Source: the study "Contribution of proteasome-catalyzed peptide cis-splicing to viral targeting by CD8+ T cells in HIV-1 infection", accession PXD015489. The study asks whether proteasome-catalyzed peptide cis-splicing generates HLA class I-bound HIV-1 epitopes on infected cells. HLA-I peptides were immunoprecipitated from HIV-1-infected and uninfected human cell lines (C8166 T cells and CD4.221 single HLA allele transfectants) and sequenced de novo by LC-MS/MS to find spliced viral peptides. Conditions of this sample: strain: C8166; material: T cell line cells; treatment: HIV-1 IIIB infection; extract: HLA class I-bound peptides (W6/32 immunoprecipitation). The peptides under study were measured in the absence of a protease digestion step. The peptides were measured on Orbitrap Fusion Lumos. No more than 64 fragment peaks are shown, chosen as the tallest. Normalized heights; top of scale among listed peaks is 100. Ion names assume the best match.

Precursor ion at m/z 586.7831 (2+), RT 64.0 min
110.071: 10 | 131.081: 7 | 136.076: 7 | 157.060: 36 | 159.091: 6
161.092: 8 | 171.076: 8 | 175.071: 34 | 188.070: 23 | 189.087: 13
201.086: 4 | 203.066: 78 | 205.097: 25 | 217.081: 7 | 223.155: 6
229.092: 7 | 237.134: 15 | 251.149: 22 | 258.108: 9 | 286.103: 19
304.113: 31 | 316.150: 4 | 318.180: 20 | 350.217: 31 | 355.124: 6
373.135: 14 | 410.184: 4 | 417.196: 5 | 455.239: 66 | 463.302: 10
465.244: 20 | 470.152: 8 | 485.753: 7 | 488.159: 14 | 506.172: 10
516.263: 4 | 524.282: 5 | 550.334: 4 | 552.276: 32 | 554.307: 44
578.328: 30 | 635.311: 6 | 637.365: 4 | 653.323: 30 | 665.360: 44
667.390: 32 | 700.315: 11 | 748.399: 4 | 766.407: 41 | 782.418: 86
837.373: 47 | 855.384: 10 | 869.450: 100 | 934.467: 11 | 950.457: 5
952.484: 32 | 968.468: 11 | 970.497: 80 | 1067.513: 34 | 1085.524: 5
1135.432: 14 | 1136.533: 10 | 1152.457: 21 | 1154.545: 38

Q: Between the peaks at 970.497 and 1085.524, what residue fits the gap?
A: Difference 115.027, in line with aspartate (D) (residue mass 115.027).

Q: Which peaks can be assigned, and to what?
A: 869.450: y7, 782.418: y6, 970.497: y8, 203.066: b2, 455.239: y3, 837.373: b8-18, 554.307: y4, 1067.513: y9-18, 175.071: a2, 667.390: y5, 952.484: y8-18, 304.113: b3, 350.217: int(IVH), 205.097: y1, 251.149: int(HI), 318.180: y2, 465.244: int(DIVH), 286.103: b3-18, 237.134: int(VH), 373.135: b4-18, 488.159: b5-18, 189.087: int(TS), 700.315: b7-18, 968.468: b9, 463.302: int(IVHI), 855.384: b8, 110.071: immonium H, 506.172: b5, 161.092: int(TS-28), 171.076: int(TS-18), 485.753: y8^2+, 217.081: int(DT), 159.091: immonium W, 223.155: int(HI-28), 950.457: b9-18, 1085.524: y9, 417.196: int(TSDI), 316.150: int(SDI)

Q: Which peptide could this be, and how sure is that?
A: SDTSDIVHIW
Estimated confidence: 99%

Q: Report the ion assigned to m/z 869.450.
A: Peak m/z 869.450 -> y7: the last 7 residues (SDIVHIW), charge 1+.

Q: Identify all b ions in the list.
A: b2, b3, b5, b8 and b9.

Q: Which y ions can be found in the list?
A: y1, y2, y3, y4, y5, y6, y7, y8 and y9.